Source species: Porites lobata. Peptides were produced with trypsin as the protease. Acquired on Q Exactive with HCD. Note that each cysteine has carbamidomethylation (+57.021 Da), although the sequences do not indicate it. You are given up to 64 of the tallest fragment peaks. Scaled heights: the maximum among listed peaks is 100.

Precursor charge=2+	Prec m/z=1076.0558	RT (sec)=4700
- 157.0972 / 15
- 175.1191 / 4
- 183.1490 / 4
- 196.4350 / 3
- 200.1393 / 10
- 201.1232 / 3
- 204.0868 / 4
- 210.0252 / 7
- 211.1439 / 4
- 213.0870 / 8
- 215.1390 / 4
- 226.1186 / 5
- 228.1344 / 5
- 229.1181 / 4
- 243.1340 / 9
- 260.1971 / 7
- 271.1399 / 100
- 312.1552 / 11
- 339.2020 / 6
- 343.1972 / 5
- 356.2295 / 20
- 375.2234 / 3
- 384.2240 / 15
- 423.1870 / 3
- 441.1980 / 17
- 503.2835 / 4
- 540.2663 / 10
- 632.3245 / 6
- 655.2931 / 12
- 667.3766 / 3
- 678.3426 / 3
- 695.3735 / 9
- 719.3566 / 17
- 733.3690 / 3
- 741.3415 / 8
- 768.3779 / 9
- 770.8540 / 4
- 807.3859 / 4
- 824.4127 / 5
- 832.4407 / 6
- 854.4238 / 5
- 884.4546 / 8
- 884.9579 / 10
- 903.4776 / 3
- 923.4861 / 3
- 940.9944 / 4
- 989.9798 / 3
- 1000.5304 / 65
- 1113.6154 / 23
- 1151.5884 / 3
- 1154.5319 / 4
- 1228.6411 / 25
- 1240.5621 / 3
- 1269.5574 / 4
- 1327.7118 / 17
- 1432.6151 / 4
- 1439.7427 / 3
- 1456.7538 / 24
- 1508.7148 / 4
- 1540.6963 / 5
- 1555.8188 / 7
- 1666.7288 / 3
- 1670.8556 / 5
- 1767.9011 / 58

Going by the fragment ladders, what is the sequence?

Precursor neutral mass is 2150.097 Da (m/z 1076.0558, charge state 2+).

y ladder, starting at 19.018 for water plus a proton, read from the C-terminus:
y2 260.1971: +241.1793 = a mass that would fit K + L/I
y3 375.2234: +115.0263 = D
y4 503.2835: +128.0601 = Q
y5 632.3245: +129.0410 = E
y6 719.3566: +87.0321 = S
y7 832.4407: +113.0841 = L/I
y8 903.4776: +71.0369 = A
y9 1000.5304: +97.0528 = P
y10 1113.6154: +113.0850 = L/I
y11 1228.6411: +115.0257 = D
y12 1327.7118: +99.0707 = V
y13 1456.7538: +129.0420 = E
y14 1555.8188: +99.0650 = V
y15 1670.8556: +115.0368 = D
y16 1767.9011: +97.0455 = P
Remainder from the last y ion to MH+: 383.20 = a gap, left open

b ions, from the N-terminus, starting at a proton (1.007):
b ion 157.0972: +156.0899 = a mass that would fit R, or G + V
b ion 271.1399: +114.0427 = N
b ion 384.2240: +113.0841 = L/I
b ion 695.3735: +311.1495 = a gap, left open
b ion 824.4127: +129.0392 = E
b ion 923.4861: +99.0734 = V
b ion 1151.5884: +228.1023 = a mass that would fit D + L/I, or E + V, or M + P, or N + N

The steps fix <156.0899>NLPDVEVDLPALSEQD<241.1793>, where a mass stands for residues that they leave open. L = Leu or Ile.

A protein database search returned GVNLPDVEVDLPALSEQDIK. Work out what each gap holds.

156.0899 = GV (calculated 156.090)
241.1793 = IK (calculated 241.179)
Whole peptide: calculated 2150.111 Da, measured 2150.097.

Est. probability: 90%
Annotated peaks: 271.14 [b3]; 1000.53 [y9]; 1767.90 [y16]; 1228.64 [y11]; 1456.75 [y13]; 1113.62 [y10]; 356.23 [a4]; 1327.71 [y12]; 441.20 [internal PDVE]; 719.36 [y6]; 384.22 [b4]; 157.10 [b2]; 655.29 [internal PDVEVD]; 312.16 [internal PDV]; 884.96 [y16^2+ iso1]; 540.27 [internal PDVEV]; 200.14 [internal NL-CO]; 695.37 [b7]; 884.45 [y16^2+]; 213.09 [internal PD]; 1555.82 [y14]; 260.20 [y2]; 632.32 [y5]; 832.44 [y7]; 1670.86 [y15]; 824.41 [b8]; 228.13 [internal NL]; 229.12 [internal VE]; 211.14 [internal LP]; 503.28 [y4]; 940.99 [y17^2+]; 807.39 [b8-NH3]; 183.15 [internal LP-CO]; 678.34 [b7-NH3]; 923.49 [b9]; 375.22 [y3]; 903.48 [y8]; 1151.59 [b11]; 667.38 [a7]; 201.12 [internal LS]